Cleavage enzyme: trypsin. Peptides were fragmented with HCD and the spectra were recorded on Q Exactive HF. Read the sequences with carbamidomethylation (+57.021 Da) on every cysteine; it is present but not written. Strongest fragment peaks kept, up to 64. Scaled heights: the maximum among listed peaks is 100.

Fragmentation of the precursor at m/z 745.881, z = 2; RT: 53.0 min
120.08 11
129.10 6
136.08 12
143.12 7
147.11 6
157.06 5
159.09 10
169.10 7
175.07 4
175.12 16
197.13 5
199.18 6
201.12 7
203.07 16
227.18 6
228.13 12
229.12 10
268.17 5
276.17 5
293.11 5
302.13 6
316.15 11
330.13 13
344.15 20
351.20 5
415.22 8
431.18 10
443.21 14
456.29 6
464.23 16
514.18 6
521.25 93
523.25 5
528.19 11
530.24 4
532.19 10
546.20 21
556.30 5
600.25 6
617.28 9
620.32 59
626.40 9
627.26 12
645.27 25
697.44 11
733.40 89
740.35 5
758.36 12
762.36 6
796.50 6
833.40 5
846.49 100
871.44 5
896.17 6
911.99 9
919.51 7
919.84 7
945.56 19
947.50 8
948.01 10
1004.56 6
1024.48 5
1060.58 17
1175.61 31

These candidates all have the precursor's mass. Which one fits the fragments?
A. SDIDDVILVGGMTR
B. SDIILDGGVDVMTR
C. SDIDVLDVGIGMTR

Candidate A: SDIDDVILVGGMTR. b and y ions matched to peaks: 17 for A, 5 for B and 11 for C.

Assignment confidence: almost certain
Fragment assignments:
175.12 y1
276.17 y2
464.23 y4
521.25 y5
620.32 y6
733.40 y7
846.49 y8
945.56 y9
1060.58 y10
1175.61 y11
203.07 b2
316.15 b3
431.18 b4
546.20 b5
645.27 b6
758.36 b7
871.44 b8
528.19 b5-H2O
627.26 b6-H2O
740.35 b7-H2O
175.07 a2
617.28 a6
199.18 internal IL-CO
201.12 internal DI-CO
227.18 internal IL
229.12 internal DI
330.13 internal DDV
344.15 internal DID
443.21 internal IDDV